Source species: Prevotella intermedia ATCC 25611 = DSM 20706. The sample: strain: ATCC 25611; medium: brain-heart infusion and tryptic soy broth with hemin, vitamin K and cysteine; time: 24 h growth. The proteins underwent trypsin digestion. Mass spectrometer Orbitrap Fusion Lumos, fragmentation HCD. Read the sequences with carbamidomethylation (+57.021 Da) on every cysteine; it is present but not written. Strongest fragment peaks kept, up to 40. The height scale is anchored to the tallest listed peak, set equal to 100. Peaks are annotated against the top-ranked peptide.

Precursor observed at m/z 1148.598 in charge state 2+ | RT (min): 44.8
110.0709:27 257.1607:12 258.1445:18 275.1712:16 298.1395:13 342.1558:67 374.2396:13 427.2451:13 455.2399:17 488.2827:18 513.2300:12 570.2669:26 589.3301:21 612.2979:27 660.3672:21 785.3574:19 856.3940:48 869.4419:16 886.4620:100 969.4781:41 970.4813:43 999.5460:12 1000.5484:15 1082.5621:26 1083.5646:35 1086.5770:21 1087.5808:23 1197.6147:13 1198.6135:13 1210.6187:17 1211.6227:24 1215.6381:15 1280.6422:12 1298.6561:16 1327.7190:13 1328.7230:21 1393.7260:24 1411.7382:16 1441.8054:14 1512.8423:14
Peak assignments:
mz,ion
110.0709,immonium H
257.1607,y2-H2O
258.1445,y2-NH3
275.1712,y2
298.1395,internal PEA
342.1558,b3
374.2396,y3
427.2451,a4
455.2399,b4
488.2827,y4
513.2300,internal PEATN
570.2669,b5
589.3301,y5
612.2979,internal PEATNV
660.3672,y6
785.3574,b7
856.3940,b8
869.4419,y8-NH3
886.4620,y8
969.4781,b9
970.4813,b9+i
999.5460,y9
1000.5484,y9+i
1082.5621,b10
1083.5646,b10+i
1086.5770,y10
1087.5808,y10+i
1197.6147,y11-NH3
1198.6135,y11-NH3+i
1210.6187,b11
1211.6227,b11+i
1327.7190,y12
1328.7230,y12+i
First choice: FGHLDSQALLQSLPEATNVQK (99%)
PTMs: none
Calculated monoisotopic mass: 2295.1859 Da
Bond coverage: 15 of 20
Order not fixed by the main ion series: F1-H3, S6-Q7, P14-E15, Q20-K21